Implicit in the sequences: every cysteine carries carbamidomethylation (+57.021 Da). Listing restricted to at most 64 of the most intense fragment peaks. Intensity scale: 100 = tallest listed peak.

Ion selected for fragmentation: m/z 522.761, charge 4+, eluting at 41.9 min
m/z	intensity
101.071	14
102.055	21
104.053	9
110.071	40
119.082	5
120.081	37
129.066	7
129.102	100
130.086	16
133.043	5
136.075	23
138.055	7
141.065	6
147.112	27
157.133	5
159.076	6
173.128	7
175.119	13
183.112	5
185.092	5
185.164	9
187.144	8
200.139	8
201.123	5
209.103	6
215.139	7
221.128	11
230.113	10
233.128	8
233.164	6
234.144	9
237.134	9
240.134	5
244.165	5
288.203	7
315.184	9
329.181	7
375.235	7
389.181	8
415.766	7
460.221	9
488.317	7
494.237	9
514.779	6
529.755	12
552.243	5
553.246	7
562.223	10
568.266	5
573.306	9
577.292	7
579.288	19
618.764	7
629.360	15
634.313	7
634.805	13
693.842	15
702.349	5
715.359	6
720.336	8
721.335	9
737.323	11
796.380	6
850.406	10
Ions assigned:
y1 +K	147.11
y2 +S	234.14
y5 +SQQ	577.29
y6 +C	737.32
y7 +L	850.41
y8^2+ +H	494.24
y9^2+ +A	529.76
y10^2+ +V	579.29
y12^2+ +TQ	693.84
b2 +AK	200.14
b3 +E	329.18
b4 +M	460.22
b5 +L	573.31
b6 +E	702.35
y1-H2O	129.10
y1-NH3	130.09
y11-H2O^2+	634.31
y11-NH3^2+	634.81
b2-NH3	183.11
int KEM	389.18
imm Q	101.07
imm E	102.06
imm M	104.05
imm H	110.07
imm C(cam)	133.04
Suggested sequence: AKEMLETQVAHLCSQQSK
How sure: 99%
Intensity explained: 54% | Observed mass: 2087.015 Da | Stretches of unproven order: A1-K2, T7-Q8, S14-Q16

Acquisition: The sample was taken from Homo sapiens. Conditions of this sample: method: strong cation exchange fractionation; extract: strong cation exchange peptide fraction; fraction: SCX fraction X. Protease used: trypsin. Fragmentation used: HCD.